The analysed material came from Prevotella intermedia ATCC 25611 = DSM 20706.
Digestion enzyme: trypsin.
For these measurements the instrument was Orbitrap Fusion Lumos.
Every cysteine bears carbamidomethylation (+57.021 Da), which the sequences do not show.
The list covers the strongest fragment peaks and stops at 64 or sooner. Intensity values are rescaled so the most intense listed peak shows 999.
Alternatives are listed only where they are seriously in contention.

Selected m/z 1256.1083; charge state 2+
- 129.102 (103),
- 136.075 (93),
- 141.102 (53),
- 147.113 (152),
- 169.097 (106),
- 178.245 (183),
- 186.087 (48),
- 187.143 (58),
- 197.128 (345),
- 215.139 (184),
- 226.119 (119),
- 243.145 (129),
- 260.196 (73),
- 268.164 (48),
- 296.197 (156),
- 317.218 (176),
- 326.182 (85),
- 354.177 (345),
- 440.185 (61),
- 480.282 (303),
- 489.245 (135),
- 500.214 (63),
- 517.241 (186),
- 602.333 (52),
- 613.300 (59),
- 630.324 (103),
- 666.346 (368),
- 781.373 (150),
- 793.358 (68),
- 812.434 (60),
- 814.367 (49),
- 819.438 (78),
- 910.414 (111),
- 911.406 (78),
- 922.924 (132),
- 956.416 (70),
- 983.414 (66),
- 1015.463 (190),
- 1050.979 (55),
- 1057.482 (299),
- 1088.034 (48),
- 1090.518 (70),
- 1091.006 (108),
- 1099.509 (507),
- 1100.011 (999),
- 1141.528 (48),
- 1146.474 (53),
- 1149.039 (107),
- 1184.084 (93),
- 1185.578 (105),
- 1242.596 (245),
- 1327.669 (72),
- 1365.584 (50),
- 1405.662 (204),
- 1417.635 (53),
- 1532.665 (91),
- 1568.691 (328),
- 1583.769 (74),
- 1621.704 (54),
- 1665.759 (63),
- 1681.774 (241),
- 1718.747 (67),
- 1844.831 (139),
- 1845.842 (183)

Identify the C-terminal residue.
Lysine, i.e. K.

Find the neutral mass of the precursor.
2510.202 Da, found by subtracting 1.00728 from the m/z and multiplying the difference by 2.

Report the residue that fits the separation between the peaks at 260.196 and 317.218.
The gap comes to 57.022. The residue that fits is glycine (G), residue mass 57.021.

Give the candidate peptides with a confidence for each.
ITVPAGQYIM[Dioxidation]YGKFEDGEYGIK (confidence 0.90)

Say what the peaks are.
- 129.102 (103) y1-H2O,
- 136.075 (93) Y immonium,
- 141.102 (53) int PA-CO,
- 147.113 (152) y1,
- 169.097 (106) int PA,
- 178.245 (183) ?,
- 186.087 (48) int GQ,
- 187.143 (58) a2,
- 197.128 (345) b2-H2O,
- 215.139 (184) b2,
- 226.119 (119) int PAG,
- 243.145 (129) ?,
- 260.196 (73) y2,
- 268.164 (48) int VPA,
- 296.197 (156) b3-H2O,
- 317.218 (176) y3,
- 326.182 (85) ?,
- 354.177 (345) int PAGQ,
- 440.185 (61) int YIM[Dioxidation],
- 480.282 (303) y4,
- 489.245 (135) ?,
- 500.214 (63) ?,
- 517.241 (186) int PAGQY,
- 602.333 (52) ?,
- 613.300 (59) ?,
- 630.324 (103) int PAGQYI,
- 666.346 (368) y6,
- 781.373 (150) y7,
- 793.358 (68) ?,
- 812.434 (60) b8-H2O,
- 814.367 (49) ?,
- 819.438 (78) ?,
- 910.414 (111) y8,
- 911.406 (78) ?,
- 922.924 (132) y15++,
- 956.416 (70) ?,
- 983.414 (66) ?,
- 1015.463 (190) y17++,
- 1050.979 (55) y18++,
- 1057.482 (299) y9,
- 1088.034 (48) ?,
- 1090.518 (70) ?,
- 1091.006 (108) ?,
- 1099.509 (507) y19++,
- 1100.011 (999) y19++ 13C,
- 1141.528 (48) ?,
- 1146.474 (53) ?,
- 1149.039 (107) y20++,
- 1184.084 (93) ?,
- 1185.578 (105) y10,
- 1242.596 (245) y11,
- 1327.669 (72) ?,
- 1365.584 (50) ?,
- 1405.662 (204) y12,
- 1417.635 (53) ?,
- 1532.665 (91) ?,
- 1568.691 (328) y13,
- 1583.769 (74) ?,
- 1621.704 (54) ?,
- 1665.759 (63) ?,
- 1681.774 (241) y14,
- 1718.747 (67) ?,
- 1844.831 (139) y15,
- 1845.842 (183) y15 13C

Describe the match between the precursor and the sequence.
Calculated m/z: 1256.1092; error: -0.7 ppm.

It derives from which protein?
Lipocalin-like domain-containing protein (CTI16_01315, A0AAJ3V987), residues 116 to 137 (not unique: other genes encoding it, 8).

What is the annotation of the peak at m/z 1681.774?
Peak m/z 1681.774 -> y14: the last 14 residues (IMYGKFEDGEYGIK), charge 1+.